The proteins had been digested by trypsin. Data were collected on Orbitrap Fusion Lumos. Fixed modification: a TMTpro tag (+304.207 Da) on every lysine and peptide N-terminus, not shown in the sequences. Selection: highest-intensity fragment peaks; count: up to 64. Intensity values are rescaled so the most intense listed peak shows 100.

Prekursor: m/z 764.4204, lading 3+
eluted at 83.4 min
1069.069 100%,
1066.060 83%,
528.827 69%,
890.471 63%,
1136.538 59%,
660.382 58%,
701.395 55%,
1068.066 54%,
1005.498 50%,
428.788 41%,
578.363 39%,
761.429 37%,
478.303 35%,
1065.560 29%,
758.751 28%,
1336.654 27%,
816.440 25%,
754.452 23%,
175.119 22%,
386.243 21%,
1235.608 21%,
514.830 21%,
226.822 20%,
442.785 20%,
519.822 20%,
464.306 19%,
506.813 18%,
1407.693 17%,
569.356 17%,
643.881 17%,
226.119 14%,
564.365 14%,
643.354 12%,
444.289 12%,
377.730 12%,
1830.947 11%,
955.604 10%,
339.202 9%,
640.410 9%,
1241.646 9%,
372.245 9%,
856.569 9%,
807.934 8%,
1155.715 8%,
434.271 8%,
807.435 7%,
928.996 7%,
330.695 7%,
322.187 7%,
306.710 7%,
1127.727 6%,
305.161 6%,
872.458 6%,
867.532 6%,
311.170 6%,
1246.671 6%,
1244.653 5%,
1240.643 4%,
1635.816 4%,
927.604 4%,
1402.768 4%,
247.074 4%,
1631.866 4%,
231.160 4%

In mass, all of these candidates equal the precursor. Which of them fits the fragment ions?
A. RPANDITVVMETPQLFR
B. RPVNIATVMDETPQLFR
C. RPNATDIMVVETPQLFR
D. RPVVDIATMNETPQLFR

Option B: RPVNIATVMDETPQLFR. Matched b and y ions by option: 12 for A, 25 for B, 12 for C and 12 for D.

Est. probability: 0.99
Identified fragments:
- 175.119: y1 +R
- 322.187: y2 +F
- 660.382: y5 +PQL
- 330.695: y5²⁺
- 761.429: y6 +T
- 890.471: y7 +E
- 1005.498: y8 +D
- 1136.538: y9 +M
- 1235.608: y10 +V
- 1336.654: y11 +T
- 1407.693: y12 +A
- 1830.947: y16
- 231.160: b1²⁺ +R
- 386.243: b4²⁺ +PVN
- 442.785: b5²⁺ +I
- 955.604: b6 +A
- 478.303: b6²⁺
- 528.827: b7²⁺ +T
- 1155.715: b8 +V
- 578.363: b8²⁺
- 643.881: b9²⁺ +M
- 701.395: b10²⁺ +D
- 1631.866: b12 +ET
- 816.440: b12²⁺
- 928.996: b14²⁺ +PQ
- 305.161: y2-NH3
- 643.354: y5-NH3
- 872.458: y7-H2O
- 640.410: b3-NH3
- 754.452: b4-NH3
- 377.730: b4-NH3²⁺
- 867.532: b5-NH3
- 434.271: b5-NH3²⁺
- 519.822: b7-H2O²⁺
- 569.356: b8-H2O²⁺
- 807.435: b12-H2O²⁺
- 927.604: a6
- 1127.727: a8
- 758.751: prec-NH3³⁺
- 226.119: int. PQ
- 247.074: int. MD
- 311.170: int. PVN
- 339.202: int. PQL
- 807.934: b12-H2O²⁺ iso1